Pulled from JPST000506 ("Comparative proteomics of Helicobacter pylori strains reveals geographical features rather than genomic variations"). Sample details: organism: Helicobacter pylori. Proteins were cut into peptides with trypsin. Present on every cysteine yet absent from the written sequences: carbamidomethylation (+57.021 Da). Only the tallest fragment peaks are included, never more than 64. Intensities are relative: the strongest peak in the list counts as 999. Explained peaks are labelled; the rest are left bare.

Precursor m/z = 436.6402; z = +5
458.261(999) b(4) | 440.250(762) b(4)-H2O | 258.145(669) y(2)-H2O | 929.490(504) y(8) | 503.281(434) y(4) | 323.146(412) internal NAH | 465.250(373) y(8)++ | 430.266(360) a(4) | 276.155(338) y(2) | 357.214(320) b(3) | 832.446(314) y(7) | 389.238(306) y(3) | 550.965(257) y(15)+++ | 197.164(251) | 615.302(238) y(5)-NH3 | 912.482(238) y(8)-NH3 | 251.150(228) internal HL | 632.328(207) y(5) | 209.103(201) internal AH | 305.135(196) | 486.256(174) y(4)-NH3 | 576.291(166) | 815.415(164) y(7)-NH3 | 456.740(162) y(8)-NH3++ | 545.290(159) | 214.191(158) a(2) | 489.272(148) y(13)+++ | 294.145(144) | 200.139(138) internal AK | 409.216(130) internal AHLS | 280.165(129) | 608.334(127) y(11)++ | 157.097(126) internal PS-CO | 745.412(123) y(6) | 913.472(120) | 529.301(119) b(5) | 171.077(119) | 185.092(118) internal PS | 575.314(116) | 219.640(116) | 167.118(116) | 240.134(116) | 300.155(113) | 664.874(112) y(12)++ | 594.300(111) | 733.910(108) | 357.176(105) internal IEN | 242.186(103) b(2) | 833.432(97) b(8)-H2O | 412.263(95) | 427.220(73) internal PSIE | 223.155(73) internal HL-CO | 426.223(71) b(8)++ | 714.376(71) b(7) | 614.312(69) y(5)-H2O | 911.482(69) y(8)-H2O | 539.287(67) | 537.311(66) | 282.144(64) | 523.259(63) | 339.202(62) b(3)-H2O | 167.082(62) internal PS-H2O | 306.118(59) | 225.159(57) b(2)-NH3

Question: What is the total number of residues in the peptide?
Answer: Length: 20 residues.

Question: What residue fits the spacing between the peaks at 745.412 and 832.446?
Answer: Spacing 87.034 -> serine (S), residue mass 87.032.

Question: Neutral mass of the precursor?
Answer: Mass (neutral) 2178.165 Da, computed as (m/z − 1.00728) × 5.

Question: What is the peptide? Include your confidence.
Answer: KIDTANAHLSAKPSIENLEK, probability 99%

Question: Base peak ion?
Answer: You are looking at b(4) at m/z 458.261, which corresponds to the first 4 residues (KIDT), charge 1+.

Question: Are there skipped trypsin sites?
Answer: No cut occurred after K1, so the count is 1.

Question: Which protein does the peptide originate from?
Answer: Trigger factor (tig, A0AAE7ANJ9, Helicobacter pylori), residues 7 to 26.